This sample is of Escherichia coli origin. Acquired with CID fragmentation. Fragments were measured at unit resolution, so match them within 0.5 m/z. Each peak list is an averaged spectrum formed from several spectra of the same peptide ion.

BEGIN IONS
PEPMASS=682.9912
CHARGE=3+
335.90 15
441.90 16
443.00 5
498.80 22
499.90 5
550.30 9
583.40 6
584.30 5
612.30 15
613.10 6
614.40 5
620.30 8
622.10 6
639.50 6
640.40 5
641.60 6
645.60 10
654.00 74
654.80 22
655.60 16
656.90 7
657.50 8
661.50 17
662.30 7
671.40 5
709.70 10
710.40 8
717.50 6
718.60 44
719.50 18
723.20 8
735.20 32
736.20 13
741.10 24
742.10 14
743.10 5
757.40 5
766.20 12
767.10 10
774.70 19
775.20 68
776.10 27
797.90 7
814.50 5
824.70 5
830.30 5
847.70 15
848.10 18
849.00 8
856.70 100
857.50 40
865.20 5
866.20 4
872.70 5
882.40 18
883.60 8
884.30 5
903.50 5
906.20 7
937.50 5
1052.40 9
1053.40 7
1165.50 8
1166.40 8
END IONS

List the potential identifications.
DGYYLEPTILFGQNNM[Oxidation]R, confident

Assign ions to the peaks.
335.90	b3
441.90	y7(2+)
550.30	y4
583.40	b10(2+)
612.30	b5
654.00	y11(2+)
656.90	b11(2+)
718.60	y12(2+)
723.20	b6-H2O
735.20	y6
736.20	y6 M+1
741.10	b6
742.10	b6 M+1
775.20	y13(2+)
856.70	y14(2+)
865.20	y7-NH3
882.40	y7
883.60	y7 M+1
1052.40	b9
1053.40	b9 M+1
1165.50	b10

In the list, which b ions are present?
b3, b5, b6, b9, b10 and b11.

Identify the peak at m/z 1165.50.
The ion at m/z 1165.50 is b10, corresponding to the first 10 residues (DGYYLEPTIL), charge 1+.